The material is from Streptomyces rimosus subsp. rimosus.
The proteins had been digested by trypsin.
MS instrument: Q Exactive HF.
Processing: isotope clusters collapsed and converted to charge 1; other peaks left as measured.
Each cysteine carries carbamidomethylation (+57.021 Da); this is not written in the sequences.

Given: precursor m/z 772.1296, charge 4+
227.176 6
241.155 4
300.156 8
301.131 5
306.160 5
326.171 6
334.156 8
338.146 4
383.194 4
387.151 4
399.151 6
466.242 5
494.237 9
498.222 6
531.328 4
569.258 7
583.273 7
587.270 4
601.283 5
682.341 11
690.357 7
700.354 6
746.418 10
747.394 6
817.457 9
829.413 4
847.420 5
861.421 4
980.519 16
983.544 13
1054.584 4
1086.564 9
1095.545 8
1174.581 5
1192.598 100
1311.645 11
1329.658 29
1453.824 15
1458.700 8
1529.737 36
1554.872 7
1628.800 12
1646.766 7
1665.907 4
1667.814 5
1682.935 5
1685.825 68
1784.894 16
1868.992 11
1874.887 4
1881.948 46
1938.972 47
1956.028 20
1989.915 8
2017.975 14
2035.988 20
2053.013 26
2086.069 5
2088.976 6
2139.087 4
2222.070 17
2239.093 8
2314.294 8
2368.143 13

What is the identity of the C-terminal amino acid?
Arginine, R.

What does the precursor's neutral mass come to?
3084.489 Da, obtained as 4 × (m/z − 1.00728).

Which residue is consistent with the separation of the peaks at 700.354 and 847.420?
The separation is 147.066, consistent with phenylalanine (F) at residue mass 147.068.

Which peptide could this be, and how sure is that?
* IADAETVFWNGPVGVAEHPDYAGGTTAIAR (prob. 99%)

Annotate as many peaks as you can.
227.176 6 n/a
241.155 4 n/a
300.156 8 b3
301.131 5 internal-WN
306.160 5 internal-FW-28
326.171 6 n/a
334.156 8 internal-FW
338.146 4 internal-AEH
383.194 4 n/a
387.151 4 internal-ADAE
399.151 6 n/a
466.242 5 n/a
494.237 9 n/a
498.222 6 n/a
531.328 4 y5
569.258 7 n/a
583.273 7 b6-18
587.270 4 n/a
601.283 5 b6
682.341 11 b7-18
690.357 7 n/a
700.354 6 b7
746.418 10 y8
747.394 6 n/a
817.457 9 y9
829.413 4 b8-18
847.420 5 b8
861.421 4 n/a
980.519 16 y10
983.544 13 n/a
1054.584 4 n/a
1086.564 9 n/a
1095.545 8 y11
1174.581 5 y12-18
1192.598 100 y12
1311.645 11 y13-18
1329.658 29 y13
1453.824 15 n/a
1458.700 8 y14
1529.737 36 y15
1554.872 7 n/a
1628.800 12 y16
1646.766 7 n/a
1665.907 4 n/a
1667.814 5 y17-18
1682.935 5 n/a
1685.825 68 y17
1784.894 16 y18
1868.992 11 n/a
1874.887 4 n/a
1881.948 46 y19
1938.972 47 y20
1956.028 20 n/a
1989.915 8 n/a
2017.975 14 n/a
2035.988 20 y21-17
2053.013 26 y21
2086.069 5 n/a
2088.976 6 b20-17
2139.087 4 n/a
2222.070 17 y22-17
2239.093 8 y22
2314.294 8 n/a
2368.143 13 y23-18

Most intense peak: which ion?
The m/z 1192.598 peak is y12, meaning the last 12 residues (PDYAGGTTAIAR), charge 1+.

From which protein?
Phosphoglycerate kinase (pgk, A0ABY3ZB14), residues 317 to 346.